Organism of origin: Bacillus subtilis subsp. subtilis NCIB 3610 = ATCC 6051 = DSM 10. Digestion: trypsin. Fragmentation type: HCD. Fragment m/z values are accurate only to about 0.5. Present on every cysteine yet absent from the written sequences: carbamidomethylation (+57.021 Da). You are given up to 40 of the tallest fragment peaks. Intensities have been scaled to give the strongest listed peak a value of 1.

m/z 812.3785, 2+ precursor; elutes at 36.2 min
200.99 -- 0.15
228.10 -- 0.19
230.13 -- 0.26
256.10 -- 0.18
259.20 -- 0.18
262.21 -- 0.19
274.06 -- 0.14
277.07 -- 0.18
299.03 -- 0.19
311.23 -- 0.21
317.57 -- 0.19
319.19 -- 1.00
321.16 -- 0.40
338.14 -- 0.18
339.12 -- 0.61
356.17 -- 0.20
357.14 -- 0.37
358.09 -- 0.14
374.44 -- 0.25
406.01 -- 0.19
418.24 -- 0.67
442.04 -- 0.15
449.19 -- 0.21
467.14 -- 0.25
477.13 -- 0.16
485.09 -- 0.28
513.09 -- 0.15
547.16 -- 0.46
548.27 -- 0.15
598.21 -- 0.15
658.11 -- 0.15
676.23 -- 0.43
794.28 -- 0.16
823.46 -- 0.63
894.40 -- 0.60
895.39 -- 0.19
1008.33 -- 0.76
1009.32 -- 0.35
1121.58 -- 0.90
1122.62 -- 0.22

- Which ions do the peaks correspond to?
  y2 = 262.21 | y3 = 319.19 | y4 = 418.24 | y5 = 547.16 | y6 = 676.23 | y7 = 823.46 | y8 = 894.40 | y9 = 1008.33 | y10 = 1121.58 | b3 = 274.06 | b3-H2O = 256.10 | b4-H2O = 357.14 | b5-H2O = 485.09 | b6-H2O = 598.21 | y5+i = 548.27 | y8+i = 895.39 | y9+i = 1009.32 | y10+i = 1122.62

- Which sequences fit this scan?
  #1 EGSTQLNAFEEVGDK (high, 99%)

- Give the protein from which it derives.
  Prespore-specific transcriptional regulator RsfA (rsfA, P39650), residues 27 to 41.

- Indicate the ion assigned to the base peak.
  m/z: 319.19 | Ion: y3 | Description: the last 3 residues (GDK), charge 1+

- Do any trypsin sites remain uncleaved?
  There are none.